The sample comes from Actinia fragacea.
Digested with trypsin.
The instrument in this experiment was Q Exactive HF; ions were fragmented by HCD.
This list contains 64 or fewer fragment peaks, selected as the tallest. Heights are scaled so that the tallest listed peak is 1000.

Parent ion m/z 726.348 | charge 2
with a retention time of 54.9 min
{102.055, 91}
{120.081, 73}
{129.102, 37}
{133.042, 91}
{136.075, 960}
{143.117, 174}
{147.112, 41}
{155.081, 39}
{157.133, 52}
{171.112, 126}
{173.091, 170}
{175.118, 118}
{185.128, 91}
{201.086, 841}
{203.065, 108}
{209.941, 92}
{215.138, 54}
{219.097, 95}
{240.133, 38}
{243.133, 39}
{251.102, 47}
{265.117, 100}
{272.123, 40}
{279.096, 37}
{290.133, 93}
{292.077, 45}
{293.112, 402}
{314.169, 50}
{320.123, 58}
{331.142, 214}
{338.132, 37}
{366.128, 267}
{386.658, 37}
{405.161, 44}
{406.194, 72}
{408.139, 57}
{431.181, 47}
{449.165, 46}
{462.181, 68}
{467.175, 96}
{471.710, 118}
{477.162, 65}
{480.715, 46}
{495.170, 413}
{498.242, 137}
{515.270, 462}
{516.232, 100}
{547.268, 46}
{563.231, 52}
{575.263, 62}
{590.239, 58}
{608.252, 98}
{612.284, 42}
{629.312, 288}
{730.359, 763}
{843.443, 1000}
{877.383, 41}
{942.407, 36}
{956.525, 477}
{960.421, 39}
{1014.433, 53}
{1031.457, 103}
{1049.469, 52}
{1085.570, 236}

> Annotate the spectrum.
immonium E 102.06, immonium C(cam) 133.04, a2 143.12, b2 171.11, y2-H2O 201.09, y2 219.10, y3-H2O 272.12, y3 290.13, b3 331.14, b4 462.18, a5 547.27, b5 575.26, b8 877.38, b9-H2O 960.42, b10-H2O 1031.46, b10 1049.47

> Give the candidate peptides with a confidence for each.
AVC(cam)MLSNTTAIAEA [0.99]

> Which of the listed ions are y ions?
y2 and y3.